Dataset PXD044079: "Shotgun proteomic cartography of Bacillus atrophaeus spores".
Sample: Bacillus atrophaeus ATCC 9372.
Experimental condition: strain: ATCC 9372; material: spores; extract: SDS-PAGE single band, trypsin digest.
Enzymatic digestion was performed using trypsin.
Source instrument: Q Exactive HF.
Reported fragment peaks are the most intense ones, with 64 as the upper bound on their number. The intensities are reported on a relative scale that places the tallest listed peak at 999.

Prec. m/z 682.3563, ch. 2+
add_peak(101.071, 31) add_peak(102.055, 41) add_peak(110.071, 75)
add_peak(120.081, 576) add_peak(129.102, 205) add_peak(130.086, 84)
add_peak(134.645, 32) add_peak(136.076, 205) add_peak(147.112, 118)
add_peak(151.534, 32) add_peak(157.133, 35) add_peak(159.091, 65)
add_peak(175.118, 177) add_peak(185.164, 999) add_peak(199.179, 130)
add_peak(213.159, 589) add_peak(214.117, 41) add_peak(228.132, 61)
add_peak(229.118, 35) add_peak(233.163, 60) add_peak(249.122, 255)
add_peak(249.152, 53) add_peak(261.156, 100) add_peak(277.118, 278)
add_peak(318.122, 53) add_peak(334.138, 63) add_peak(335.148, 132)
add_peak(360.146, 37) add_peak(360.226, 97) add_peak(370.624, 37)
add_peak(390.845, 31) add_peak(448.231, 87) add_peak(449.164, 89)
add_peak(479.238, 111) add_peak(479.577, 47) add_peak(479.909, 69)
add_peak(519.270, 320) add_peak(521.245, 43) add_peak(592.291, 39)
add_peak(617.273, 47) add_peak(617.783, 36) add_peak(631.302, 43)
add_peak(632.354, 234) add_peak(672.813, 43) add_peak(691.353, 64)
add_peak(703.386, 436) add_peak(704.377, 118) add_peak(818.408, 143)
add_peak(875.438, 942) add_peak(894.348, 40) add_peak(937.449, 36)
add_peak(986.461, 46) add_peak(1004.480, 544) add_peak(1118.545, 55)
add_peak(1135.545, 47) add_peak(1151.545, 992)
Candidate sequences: {"VIFEGDALAIC(+57.02)R": "very strong, 99%"}
Molecular formula: C60H98N16O18S
Error: +1.1 ppm
Explained intensity: 77%
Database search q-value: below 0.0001
Observed mass: 1362.698 Da
Residues the ladder does not order: V1-I2
Peaks accounted for:
102.055: Imm-E
120.081: Imm-F
175.118: y1
185.164: a2
213.159: b2
233.163: internal-IF-CO
249.122: internal-FE-CO
261.156: internal-IF
277.118: internal-FE
318.122: y2-NH3
334.138: internal-FEG
335.148: y2
360.226: b3
448.231: y3
449.164: internal-FEGD
519.270: y4
632.354: y5
703.386: y6
818.408: y7
875.438: y8
986.461: y9-H2O
1004.480: y9
1151.545: y10